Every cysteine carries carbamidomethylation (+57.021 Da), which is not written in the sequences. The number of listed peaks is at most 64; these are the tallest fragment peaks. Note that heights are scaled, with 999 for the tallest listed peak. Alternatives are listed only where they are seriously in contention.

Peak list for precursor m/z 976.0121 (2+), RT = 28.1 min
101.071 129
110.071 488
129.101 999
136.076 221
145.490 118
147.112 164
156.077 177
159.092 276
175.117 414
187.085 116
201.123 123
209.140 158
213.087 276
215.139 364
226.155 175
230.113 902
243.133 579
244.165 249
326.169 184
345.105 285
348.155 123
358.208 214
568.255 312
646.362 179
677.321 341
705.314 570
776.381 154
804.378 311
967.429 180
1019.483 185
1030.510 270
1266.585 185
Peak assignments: 230.11 is y2 | 358.21 is y3 | 568.26 is b5 | 705.31 is b6 | 804.38 is b7 | 967.43 is b8 | 1266.59 is b11 | 213.09 is y2-NH3 | 776.38 is a7 | 110.07 is imm(H) | 136.08 is imm(Y)
Candidate: ALMDHHVYLEGTLLKPN - 90%
Elemental formula: C88H139N23O25S; Precursor mass error: +3.2 ppm; Protein's organism: Clonorchis sinensis; Termini: one end was not made by the enzyme; Residues the ladder does not order: A1-H5, L9-G11, T12-L14, P16-N17

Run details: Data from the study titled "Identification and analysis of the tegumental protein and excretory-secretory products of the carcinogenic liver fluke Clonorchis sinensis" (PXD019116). Species in the dataset: Rattus norvegicus and Clonorchis sinensis. Proteome characterisation of adult Clonorchis sinensis liver flukes, a carcinogenic parasite, to find excretory-secretory products, tegument proteins and outer surface proteins. Three fractions were each analysed once: 6-h culture supernatant, sequentially extracted tegument, and surface-biotinylated proteins purified by streptavidin. Experimental condition: time: adult stage. Digested with trypsin. Acquisition instrument: LTQ Orbitrap Elite.